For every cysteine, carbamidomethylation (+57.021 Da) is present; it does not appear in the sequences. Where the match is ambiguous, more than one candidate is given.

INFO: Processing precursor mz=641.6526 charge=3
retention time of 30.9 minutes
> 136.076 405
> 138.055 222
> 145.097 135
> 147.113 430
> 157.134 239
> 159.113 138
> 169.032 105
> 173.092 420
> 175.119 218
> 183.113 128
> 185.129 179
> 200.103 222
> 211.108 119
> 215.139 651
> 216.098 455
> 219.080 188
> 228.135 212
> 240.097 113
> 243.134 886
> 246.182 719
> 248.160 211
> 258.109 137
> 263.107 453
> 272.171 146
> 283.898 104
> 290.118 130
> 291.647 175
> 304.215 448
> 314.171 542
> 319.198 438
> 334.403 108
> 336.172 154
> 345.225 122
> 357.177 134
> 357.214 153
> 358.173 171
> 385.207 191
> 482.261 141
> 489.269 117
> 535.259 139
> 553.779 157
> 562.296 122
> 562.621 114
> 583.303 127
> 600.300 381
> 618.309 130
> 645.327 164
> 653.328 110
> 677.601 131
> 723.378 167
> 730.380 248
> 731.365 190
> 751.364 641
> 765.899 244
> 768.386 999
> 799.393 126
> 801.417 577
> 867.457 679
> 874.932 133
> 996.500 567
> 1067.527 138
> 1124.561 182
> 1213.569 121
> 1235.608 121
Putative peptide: LEAASQAQQEVQGTYATK
Match probability: 99%
Not ruled out: n/a
PTMs: none
Elemental formula: C81H131N23O31
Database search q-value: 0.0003
Protein's organism: Synechocystis sp.
Neutral mass: 1921.936 Da
Marked peaks:
136.076  immonium Y
145.097  int(AT-CO)
147.113  y1
173.092  int(AT)
200.103  int(QA)
215.139  a2
216.098  int(SQ)
228.135  int(VQ)
240.097  int(QE-H2O)
243.134  b2
248.160  y2
258.109  int(QE)
314.171  b3
319.198  y3
357.177  int(QEV)
357.214  a4
358.173  int(AASQ)
385.207  b4
482.261  y4
553.779  y10-H2O 2+
600.300  b6
653.328  b7-H2O
751.364  y7-NH3
768.386  y7
799.393  b8
867.457  y8
996.500  y9
1124.561  y10

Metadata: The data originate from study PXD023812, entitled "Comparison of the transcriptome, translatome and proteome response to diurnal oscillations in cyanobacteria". Source organism: Synechocystis sp. PCC 6803 substr. GT-I. The study asks why oscillating transcription under day-night cycles does not translate into oscillating protein levels in cyanobacteria. Synechocystis sp. PCC 6803 was grown in a turbidostat photobioreactor under an artificial sinusoidal day-night light regime and sampled at five diurnal time points in duplicate. The runs are the shotgun proteomics layer of a transcriptome, translatome and proteome comparison. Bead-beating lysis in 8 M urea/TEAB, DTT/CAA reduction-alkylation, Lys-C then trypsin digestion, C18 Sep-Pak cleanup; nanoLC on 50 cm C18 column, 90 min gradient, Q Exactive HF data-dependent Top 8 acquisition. Recorded for this sample: strain: PCC 6803 substrain GT-I; material: cells; medium: BG-11; setting: turbidostat photobioreactor, artificial day-night light regime, 7% CO2. The peptides result from digestion with trypsin. The peptide ions were fragmented by HCD; the mass spectrometer was Q Exactive HF.